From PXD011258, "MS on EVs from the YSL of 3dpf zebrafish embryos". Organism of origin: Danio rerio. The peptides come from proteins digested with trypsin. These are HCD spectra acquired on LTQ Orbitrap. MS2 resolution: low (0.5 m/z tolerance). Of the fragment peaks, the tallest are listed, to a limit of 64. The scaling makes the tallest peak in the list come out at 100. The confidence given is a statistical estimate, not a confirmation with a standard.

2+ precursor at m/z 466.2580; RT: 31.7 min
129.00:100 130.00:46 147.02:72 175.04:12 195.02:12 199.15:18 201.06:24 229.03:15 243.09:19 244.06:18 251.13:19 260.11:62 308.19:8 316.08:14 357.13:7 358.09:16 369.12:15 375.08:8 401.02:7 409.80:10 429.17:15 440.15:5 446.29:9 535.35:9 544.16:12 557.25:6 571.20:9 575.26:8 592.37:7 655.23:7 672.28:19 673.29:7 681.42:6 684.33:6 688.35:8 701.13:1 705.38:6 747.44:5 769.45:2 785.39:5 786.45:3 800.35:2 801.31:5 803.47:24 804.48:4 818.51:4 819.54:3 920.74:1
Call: KDLEADIK - very high, 99%
PTMs: none; Chemical formula: C40H70N10O15; Calculated monoisotopic mass: 930.5022 Da; Precursor error: -0.8 ppm; Share of listed intensity explained: 57%; Bonds covered: 7 of 7; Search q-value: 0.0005; Measured neutral mass: 930.501 Da; Stretches of unproven order: none
What each peak is:
ion	m/z
y1-H2O	129.00
y1	147.02
y2-NH3	243.09
b2	244.06
y2	260.11
y3-NH3	358.09
y3	375.08
y4-NH3	429.17
y4	446.29
y5	575.26
b6-NH3	655.23
b6	672.28
b6 isotope	673.29
y6	688.35
y7	803.47
y7 isotope	804.48